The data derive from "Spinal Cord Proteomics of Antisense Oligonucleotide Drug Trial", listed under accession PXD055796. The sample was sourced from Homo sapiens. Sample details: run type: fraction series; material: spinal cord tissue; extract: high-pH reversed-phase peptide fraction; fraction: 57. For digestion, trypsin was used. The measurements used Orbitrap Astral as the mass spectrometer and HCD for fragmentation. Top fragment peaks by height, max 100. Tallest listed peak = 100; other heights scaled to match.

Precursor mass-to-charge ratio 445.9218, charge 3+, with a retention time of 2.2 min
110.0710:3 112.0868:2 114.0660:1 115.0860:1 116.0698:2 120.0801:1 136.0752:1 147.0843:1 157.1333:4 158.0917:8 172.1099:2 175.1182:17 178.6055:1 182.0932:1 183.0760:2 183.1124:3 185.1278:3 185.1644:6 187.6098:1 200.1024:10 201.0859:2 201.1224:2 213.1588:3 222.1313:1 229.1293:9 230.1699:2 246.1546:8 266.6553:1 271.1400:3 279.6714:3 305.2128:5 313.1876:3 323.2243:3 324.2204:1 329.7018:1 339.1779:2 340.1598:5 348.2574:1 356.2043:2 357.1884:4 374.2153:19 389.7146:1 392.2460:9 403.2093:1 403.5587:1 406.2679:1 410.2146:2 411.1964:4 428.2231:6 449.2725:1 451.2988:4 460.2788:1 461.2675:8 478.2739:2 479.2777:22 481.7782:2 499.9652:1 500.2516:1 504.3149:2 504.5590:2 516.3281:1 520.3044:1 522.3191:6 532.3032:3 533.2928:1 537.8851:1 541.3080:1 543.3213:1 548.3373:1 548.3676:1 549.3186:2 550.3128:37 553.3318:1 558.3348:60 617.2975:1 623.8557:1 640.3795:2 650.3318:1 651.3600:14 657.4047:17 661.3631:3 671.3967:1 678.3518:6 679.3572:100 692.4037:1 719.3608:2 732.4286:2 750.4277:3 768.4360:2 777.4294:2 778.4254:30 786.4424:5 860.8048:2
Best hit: (+304.21)-SSAEVIAQAR
Estimated confidence: confident
Mass error: -3.2 ppm; Explained intensity: 82%; Bonds covered: 8 of 9; Source protein: Dihydropyrimidinase-related protein 2 (DPYSL2, Q16555); Protein positions: 259-268; Observed mass: 1334.744 Da
Peaks accounted for: 112.09 = immonium R-17 | 157.13 = int IA-28 | 158.09 = y1-17 | 175.12 = y1 | 183.08 = int AE-18 | 185.13 = int IA | 185.16 = int VI-28 | 187.61 = y3(2+) | 200.10 = int AQ | 201.09 = int AE | 213.16 = int VI | 229.13 = y2-17 | 246.15 = y2 | 271.14 = int AQA | 279.67 = y5(2+) | 305.21 = tag ion | 313.19 = int IAQ | 356.20 = y3-18 | 357.19 = y3-17 | 374.22 = y3 | 392.25 = b1 | 428.22 = y4-17 | 461.27 = b2-18 | 479.28 = b2 | 522.32 = a3 | 532.30 = b3-18 | 541.31 = y5-17 | 550.31 = b3 | 558.33 = y5 | 640.38 = y6-17 | 651.36 = a4 | 657.40 = y6 | 679.36 = b4 | 750.43 = a5 | 768.44 = y7-18 | 778.43 = b5 | 786.44 = y7